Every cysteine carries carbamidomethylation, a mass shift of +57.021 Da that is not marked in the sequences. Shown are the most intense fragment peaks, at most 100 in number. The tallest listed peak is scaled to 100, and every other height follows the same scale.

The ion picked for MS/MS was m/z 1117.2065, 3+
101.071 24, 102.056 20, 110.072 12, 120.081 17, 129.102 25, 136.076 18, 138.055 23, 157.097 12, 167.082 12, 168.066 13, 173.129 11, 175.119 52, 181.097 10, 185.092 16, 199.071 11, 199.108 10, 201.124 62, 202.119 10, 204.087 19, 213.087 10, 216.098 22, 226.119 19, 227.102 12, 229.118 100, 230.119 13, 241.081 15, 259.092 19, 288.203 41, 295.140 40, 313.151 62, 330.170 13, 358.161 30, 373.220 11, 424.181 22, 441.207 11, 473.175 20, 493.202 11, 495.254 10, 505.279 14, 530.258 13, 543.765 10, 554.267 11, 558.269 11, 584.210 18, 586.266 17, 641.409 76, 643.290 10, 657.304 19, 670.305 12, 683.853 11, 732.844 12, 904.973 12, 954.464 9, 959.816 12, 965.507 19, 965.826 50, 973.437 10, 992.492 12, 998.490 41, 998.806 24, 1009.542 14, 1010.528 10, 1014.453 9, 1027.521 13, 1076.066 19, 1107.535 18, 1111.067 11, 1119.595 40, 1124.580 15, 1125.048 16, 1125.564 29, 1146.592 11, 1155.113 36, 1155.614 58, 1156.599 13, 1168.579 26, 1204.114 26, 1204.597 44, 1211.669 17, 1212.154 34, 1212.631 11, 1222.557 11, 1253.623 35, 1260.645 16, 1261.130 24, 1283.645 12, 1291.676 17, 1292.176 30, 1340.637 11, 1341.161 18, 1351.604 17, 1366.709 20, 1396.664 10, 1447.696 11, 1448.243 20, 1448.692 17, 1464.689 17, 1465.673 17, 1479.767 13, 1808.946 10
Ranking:
- VEEPSQCLASGTAISELIIEDNNAS[+79.9663]PQKLR [almost certain]
Mods: phosphorylation on S25
Calculated mass: 3348.5909 Da
Error: +2.0 ppm
Share of listed intensity explained: 60%
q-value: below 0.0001
Taxon: Homo sapiens
Neutral mass: 3348.598 Da
Fragment assignments: 101.071 = immonium Q, 102.056 = immonium E, 157.097 = int. PS-CO, 167.082 = int. PS-H2O, 175.119 = y1, 185.092 = int. PS, 199.108 = int. EP-CO, 201.124 = a2, 216.098 = int. SQ, 226.119 = int. PQ, 227.102 = int. EP, 229.118 = b2, 241.081 = int. EE-H2O, 259.092 = int. EE, 288.203 = y2, 295.140 = int. PSQ-H2O, 313.151 = int. PSQ, 330.170 = a3, 358.161 = b3, 505.279 = y9-H3PO4²⁺, 554.267 = y9²⁺, 586.266 = int. PSQCL, 641.409 = y5, 657.304 = int. PSQCLA, 670.305 = b6, 683.853 = y12-H3PO4²⁺, 732.844 = y12²⁺, 904.973 = y16-H3PO4²⁺, 1009.542 = y9-H3PO4, 1014.453 = b9, 1076.066 = y20-H3PO4²⁺, 1107.535 = y9, 1119.595 = y21-H3PO4²⁺, 1124.580 = y10-H3PO4, 1125.048 = y20²⁺, 1155.113 = y22-H3PO4²⁺, 1155.614 = y22-H3PO4²⁺ iso1, 1168.579 = y21²⁺, 1204.114 = y22²⁺, 1211.669 = y23-H3PO4²⁺, 1222.557 = y10, 1253.623 = y11-H3PO4, 1260.645 = y23²⁺, 1291.676 = y24-H3PO4²⁺, 1292.176 = y24-H3PO4²⁺ iso1, 1340.637 = y24²⁺, 1351.604 = y11, 1366.709 = y12-H3PO4, 1464.689 = y12, 1479.767 = y13-H3PO4, 1808.946 = y16-H3PO4

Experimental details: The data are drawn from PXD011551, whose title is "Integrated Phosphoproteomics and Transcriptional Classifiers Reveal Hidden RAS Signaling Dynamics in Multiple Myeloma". The material is from Homo sapiens. The proteins were cleaved with trypsin. Mass spectrometer Q Exactive Plus, fragmentation HCD.